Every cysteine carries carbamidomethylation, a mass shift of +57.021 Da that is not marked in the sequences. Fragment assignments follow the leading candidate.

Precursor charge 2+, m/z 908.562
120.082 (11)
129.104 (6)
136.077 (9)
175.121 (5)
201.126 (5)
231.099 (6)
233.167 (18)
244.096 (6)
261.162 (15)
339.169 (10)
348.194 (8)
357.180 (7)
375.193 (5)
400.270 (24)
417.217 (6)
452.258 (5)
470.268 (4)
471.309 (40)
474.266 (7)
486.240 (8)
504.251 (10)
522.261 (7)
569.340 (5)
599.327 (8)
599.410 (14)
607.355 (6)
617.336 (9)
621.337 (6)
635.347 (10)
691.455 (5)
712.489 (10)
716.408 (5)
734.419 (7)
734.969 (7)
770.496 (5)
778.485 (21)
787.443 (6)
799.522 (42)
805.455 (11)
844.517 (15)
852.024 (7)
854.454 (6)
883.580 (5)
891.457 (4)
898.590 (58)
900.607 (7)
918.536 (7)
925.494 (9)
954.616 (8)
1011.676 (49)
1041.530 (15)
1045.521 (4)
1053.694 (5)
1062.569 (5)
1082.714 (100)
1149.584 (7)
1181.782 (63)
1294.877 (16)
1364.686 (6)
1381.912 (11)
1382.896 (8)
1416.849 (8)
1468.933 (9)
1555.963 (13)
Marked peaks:
| m/z | ion |
|---|---|
| 400.270 | y3 +PRK |
| 471.309 | y4 +A |
| 599.410 | y5 +K |
| 712.489 | y6 +L |
| 799.522 | y7 +S |
| 898.590 | y8 +V |
| 1011.676 | y9 +I |
| 1082.714 | y10 +A |
| 1181.782 | y11 +V |
| 1294.877 | y12 +L |
| 1381.912 | y13 +S |
| 691.455 | y13^2+ |
| 1468.933 | y14 +S |
| 734.969 | y14^2+ |
| 1555.963 | y15 +S |
| 778.485 | y15^2+ |
| 852.024 | y16^2+ +F |
| 261.162 | b2 +LF |
| 348.194 | b3 +S |
| 522.261 | b5 +SS |
| 635.347 | b6 +L |
| 734.419 | b7 +V |
| 805.455 | b8 +A |
| 918.536 | b9 +I |
| 1416.849 | b14 |
| 129.104 | y1-H2O |
| 417.217 | b4-H2O |
| 504.251 | b5-H2O |
| 617.336 | b6-H2O |
| 716.408 | b7-H2O |
| 787.443 | b8-H2O |
| 233.167 | a2 |
| 201.126 | internal SL |
| 375.193 | internal SSSL |
| 120.082 | immonium F |
Peptide matches: {"LFSSSLVAIVSLKAPRK": 0.99}
Theoretical neutral mass: 1815.0982 Da; Intensity explained: 76%; Organism: Homo sapiens; Precursor neutral mass: 1815.109 Da; Residues whose order the peaks leave open: P15-K17

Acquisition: Source species: Homo sapiens. The peptides result from digestion with trypsin. Acquired with HCD fragmentation.